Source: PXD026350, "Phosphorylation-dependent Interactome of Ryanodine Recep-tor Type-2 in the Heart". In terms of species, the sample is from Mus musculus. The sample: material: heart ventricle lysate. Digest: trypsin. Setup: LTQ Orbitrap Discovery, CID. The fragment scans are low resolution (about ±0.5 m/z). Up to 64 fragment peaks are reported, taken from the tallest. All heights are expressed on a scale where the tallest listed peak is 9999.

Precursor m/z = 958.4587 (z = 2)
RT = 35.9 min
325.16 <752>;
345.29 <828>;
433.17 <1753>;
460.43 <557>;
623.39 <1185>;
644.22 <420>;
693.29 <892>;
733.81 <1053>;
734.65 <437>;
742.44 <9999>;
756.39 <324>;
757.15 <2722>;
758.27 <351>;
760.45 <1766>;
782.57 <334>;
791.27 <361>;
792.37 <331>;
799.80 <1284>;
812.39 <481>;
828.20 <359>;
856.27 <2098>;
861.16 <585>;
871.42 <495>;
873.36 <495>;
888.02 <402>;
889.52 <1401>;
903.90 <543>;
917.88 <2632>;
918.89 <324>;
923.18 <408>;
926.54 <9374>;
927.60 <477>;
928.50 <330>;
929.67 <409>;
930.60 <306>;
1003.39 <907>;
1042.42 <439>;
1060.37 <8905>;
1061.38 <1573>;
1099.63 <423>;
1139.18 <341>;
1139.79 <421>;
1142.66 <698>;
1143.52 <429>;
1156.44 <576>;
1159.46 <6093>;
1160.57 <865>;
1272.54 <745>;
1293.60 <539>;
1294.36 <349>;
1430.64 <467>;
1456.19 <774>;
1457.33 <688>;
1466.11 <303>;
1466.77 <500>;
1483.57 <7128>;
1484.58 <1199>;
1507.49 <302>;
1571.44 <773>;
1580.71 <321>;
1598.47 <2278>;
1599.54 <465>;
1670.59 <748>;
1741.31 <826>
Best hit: (cam)-IM(ox)DPNIVGNEHYDVAR 90%
Modifications: carbamidomethylation on the N-terminus and oxidation on M2
Formula: C81H126N24O28S
Calculated monoisotopic mass: 1914.8894 Da
Error: +7.0 ppm
Share of listed intensity explained: 68%
Protein match: ATP synthase F(1) complex catalytic subunit beta, mitochondrial (Atp5f1b, P56480)
Location: 407-422
Matched peaks: 345.29: y3, 623.39: y5, 760.45: y6, 889.52: y7, 1003.39: y8, 1060.37: y9, 1159.46: y10, 1272.54: y11, 1483.57: y13, 742.44: y13++, 1598.47: y14, 799.80: y14++, 873.36: y15++, 433.17: b3, 644.22: b5, 757.15: b6, 856.27: b7, 1156.44: b10, 1293.60: b11, 1571.44: b13, 1670.59: b14, 1042.42: y9-H2O, 1580.71: y14-H2O, 828.20: a7, 733.81: y13-H2O++ or y13-NH3++, 758.27: b6 isotope, 1061.38: y9 isotope, 1160.57: y10 isotope, 1484.58: y13 isotope, 1599.54: y14 isotope